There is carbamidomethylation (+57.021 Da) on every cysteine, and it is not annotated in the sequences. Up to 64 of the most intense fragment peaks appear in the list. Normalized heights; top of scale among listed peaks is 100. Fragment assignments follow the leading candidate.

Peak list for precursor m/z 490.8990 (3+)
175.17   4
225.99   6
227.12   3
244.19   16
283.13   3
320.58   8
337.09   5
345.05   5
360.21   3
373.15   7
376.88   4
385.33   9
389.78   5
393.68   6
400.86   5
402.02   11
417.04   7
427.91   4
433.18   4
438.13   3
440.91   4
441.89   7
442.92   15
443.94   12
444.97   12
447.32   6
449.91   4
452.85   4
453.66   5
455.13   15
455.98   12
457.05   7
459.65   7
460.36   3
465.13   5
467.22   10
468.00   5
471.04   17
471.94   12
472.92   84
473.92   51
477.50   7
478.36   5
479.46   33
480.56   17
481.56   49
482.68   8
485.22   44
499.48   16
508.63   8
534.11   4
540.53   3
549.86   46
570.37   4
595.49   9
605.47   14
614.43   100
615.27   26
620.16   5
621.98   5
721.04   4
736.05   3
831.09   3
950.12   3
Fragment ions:
| m/z | ion |
|---|---|
| 175.17 | y1 |
| 244.19 | b2 |
| 320.58 | y6(2+) |
| 373.15 | b3 |
| 385.33 | y7(2+) |
| 442.92 | y8(2+) |
| 444.97 | b8(2+) |
| 485.22 | p-H2O(3+) |
| 499.48 | y9(2+) |
| 549.86 | y10(2+) |
| 605.47 | y11-H2O(2+) |
| 614.43 | y11(2+) |
Potential peptides:
#1 DQETIDEGHTAVR: almost certain
Precursor error: +0.4 ppm
Intensity explained: 35%
Backbone bonds with an ion: 8 of 12
Order not fixed by the main ion series: D1-Q2, H9-V12

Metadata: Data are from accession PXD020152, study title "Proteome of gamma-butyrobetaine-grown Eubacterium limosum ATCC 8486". The origin of the sample is Eubacterium limosum. Experimental condition: strain: ATCC 8486; genome: CP019962.1; material: cells; treatment: gamma-butyrobetaine as growth substrate; dose: 50 mM; medium: defined anaerobic low salt medium. Protease used: trypsin. The experiment used Orbitrap Fusion as its mass spectrometer. Fragment masses are of low resolution, good to about 0.5 m/z.